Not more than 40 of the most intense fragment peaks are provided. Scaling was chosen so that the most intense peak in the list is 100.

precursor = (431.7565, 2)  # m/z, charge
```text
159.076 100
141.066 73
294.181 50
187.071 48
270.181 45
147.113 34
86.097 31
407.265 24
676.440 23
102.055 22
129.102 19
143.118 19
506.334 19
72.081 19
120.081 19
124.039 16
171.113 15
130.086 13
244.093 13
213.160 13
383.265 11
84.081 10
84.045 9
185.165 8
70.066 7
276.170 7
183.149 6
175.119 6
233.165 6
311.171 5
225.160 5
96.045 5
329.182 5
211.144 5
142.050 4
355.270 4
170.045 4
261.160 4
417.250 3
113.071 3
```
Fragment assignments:
147.113  y(1) +K
294.181  y(2) +F
407.265  y(3) +L
506.334  y(4) +V
676.440  y(6) +GI
187.071  b(2) +GE
244.093  b(3) +G
129.102  y(1)-18
130.086  y(1)-17
276.170  y(2)-18
159.076  a(2)
143.118  GI-28 internal
171.113  GI internal
185.165  IV-28 internal
213.160  IV internal
233.165  LF-28 internal
261.160  LF internal
270.181  GIV internal
383.265  GIVL internal
72.081  imm(V)
84.045  imm(E-18)
84.081  imm(K-17)
86.097  imm(L/I)
102.055  imm(E)
120.081  imm(F)
Peptide matches:
  GEGIVLFK	secure, 99%
Modifications: none; Matched intensity: 79%; Backbone bonds with an ion: 6 of 7; Protein: Protein disulfide-isomerase 2 (pdi-2, Q17770); Measured neutral mass: 861.498 Da; Order not shown by the fragments: G1-E2

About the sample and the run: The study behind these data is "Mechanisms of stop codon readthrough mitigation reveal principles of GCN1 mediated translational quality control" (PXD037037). Species in the dataset: Caenorhabditis elegans and Homo sapiens. Protease for the digest: trypsin. MS2 spectra: HCD, acquired on Q Exactive HF.